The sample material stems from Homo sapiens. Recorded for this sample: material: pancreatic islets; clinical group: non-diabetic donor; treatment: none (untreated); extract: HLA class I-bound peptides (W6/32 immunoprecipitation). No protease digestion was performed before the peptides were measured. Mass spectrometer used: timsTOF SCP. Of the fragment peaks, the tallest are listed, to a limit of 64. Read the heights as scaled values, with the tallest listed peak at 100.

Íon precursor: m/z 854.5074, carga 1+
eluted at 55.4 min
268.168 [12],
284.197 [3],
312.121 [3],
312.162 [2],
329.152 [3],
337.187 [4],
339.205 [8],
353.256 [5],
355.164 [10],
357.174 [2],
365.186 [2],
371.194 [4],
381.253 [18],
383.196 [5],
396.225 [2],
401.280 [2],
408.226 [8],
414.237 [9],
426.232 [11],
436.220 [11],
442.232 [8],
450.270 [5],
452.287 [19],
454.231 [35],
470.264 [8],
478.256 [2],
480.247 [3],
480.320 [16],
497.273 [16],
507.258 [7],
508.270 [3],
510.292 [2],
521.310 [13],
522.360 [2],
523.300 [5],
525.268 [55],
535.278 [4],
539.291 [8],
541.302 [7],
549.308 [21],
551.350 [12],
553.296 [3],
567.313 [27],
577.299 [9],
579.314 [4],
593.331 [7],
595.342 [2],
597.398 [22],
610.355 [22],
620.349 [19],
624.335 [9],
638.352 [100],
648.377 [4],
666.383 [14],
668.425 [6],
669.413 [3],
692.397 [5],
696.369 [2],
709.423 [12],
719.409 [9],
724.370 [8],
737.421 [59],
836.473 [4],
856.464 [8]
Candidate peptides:
1. ADAPVALVV (prob. 99%)
Monoisotopic mass: 853.4909 Da
Precursor mass error: +10.8 ppm
Matched intensity: 59%
Protein match: Zinc phosphodiesterase ELAC protein 2 (ELAC2, Q9BQ52)
Residues: 333-341
Residues the ladder does not order: A1-A3
Peak assignments:
268.168: int APV
284.197: int VAL
339.205: int APVA
355.164: b4
381.253: int PVAL
383.196: int DAPV
401.280: y4
426.232: a5
436.220: b5-H2O
454.231: b5
480.320: int PVALV
497.273: a6
507.258: b6-H2O
508.270: b6-H2O isotope
525.268: b6
597.398: y6
610.355: a7
638.352: b7
709.423: a8
719.409: b8-H2O
737.421: b8